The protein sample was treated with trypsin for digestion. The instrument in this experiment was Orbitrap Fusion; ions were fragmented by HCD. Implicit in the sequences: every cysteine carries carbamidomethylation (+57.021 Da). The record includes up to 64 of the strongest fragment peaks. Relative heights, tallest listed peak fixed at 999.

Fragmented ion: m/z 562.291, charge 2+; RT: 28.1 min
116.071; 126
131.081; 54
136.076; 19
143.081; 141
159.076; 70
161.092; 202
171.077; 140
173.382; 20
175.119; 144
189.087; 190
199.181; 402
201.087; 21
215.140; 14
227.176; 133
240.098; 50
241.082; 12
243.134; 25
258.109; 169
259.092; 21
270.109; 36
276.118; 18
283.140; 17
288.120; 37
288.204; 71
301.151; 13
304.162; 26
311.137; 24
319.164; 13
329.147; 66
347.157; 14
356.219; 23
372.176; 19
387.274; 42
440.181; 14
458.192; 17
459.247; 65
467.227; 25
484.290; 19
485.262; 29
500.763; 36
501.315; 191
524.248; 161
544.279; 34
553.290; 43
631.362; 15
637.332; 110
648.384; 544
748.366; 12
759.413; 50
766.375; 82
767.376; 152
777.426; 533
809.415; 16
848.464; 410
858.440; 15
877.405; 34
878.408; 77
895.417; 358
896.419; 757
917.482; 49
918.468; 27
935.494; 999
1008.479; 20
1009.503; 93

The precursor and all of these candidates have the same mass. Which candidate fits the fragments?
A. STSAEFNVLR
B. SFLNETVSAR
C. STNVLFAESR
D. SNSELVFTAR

Answer: A (STSAEFNVLR). Matched b and y ion counts: 11 for A, 2 for B, 3 for C and 2 for D.

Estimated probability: 0.99
Assignments:
  175.119 y1 +R
  288.204 y2 +L
  387.274 y3 +V
  501.315 y4 +N
  648.384 y5 +F
  777.426 y6 +E
  848.464 y7 +A
  935.494 y8 +S
  189.087 b2 +ST
  276.118 b3 +S
  347.157 b4 +A
  484.290 y4-NH3
  631.362 y5-NH3
  759.413 y6-H2O
  917.482 y8-H2O
  918.468 y8-NH3
  459.247 y8-H2O++
  171.077 b2-H2O
  258.109 b3-H2O
  329.147 b4-H2O
  458.192 b5-H2O
  161.092 a2
  319.164 a4
  553.290 precursor-H2O++
  131.081 int(SA-CO)
  159.076 int(SA)
  201.087 int(AE)
  270.109 int(SAE-H2O)
  288.120 int(SAE)